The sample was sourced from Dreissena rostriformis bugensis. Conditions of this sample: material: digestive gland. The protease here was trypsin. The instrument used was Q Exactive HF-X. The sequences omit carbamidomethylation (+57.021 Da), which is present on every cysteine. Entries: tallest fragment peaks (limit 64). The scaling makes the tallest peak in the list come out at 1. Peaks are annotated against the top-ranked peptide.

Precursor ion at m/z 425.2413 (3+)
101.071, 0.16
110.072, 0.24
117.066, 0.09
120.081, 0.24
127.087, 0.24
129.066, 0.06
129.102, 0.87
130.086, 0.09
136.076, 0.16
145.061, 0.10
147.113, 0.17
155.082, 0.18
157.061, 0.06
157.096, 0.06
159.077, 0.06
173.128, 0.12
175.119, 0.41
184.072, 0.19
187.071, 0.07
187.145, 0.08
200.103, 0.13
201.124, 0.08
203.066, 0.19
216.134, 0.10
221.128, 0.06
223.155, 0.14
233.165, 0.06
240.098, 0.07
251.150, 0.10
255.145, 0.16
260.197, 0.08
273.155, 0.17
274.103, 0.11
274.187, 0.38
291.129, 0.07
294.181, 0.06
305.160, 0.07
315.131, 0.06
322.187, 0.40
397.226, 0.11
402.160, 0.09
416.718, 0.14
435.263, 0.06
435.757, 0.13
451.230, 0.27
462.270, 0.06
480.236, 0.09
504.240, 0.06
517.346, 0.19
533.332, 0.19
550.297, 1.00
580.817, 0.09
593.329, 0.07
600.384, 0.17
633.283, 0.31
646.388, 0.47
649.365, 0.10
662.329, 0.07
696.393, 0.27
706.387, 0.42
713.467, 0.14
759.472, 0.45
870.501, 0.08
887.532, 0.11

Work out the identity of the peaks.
{"imm. Q": 101.071, "a(2)": 173.128, "y(1)": 175.119, "b(2)": 201.124, "internal-SDA": 274.103, "internal-DAQ": 315.131, "internal-SDAQ": 402.160, "y(7)-H2O++": 435.263, "y(7)-NH3++": 435.757, "y(4)": 517.346, "b(10)++": 550.297, "y(10)++": 580.817, "y(5)": 646.388, "y(6)": 759.472, "y(7)-NH3": 870.501, "y(7)": 887.532}

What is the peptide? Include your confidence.
ISDAQIETLKR 0.99

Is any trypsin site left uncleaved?
Yes, 1: after K10.

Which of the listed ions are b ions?
b2 and b10.